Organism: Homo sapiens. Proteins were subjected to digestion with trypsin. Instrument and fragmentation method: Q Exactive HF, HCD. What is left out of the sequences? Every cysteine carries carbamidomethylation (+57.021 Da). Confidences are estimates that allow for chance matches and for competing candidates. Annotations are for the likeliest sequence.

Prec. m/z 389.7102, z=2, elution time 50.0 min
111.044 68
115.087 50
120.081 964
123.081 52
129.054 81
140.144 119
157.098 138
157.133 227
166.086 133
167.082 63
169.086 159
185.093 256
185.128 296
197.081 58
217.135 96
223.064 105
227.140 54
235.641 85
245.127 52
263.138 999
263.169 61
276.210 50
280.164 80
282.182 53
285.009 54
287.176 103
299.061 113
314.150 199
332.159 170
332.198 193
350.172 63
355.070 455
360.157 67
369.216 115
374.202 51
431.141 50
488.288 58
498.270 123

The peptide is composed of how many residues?
Its length is 7 residues.

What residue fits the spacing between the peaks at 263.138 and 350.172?
The step is 87.034; serine (S) has residue mass 87.032 and matches it.

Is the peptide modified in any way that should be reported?
None.

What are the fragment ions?
166.09 (y1), 263.14 (y2), 350.17 (y3), 185.13 (b2), 332.20 (b3), 245.13 (y2-H2O), 332.16 (y3-H2O), 498.27 (b5-H2O), 157.13 (a2), 157.10 (int(PS-CO)), 167.08 (int(PS-H2O)), 185.09 (int(PS)), 120.08 (imm. F)

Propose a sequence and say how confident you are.
LAFPSPF (0.95)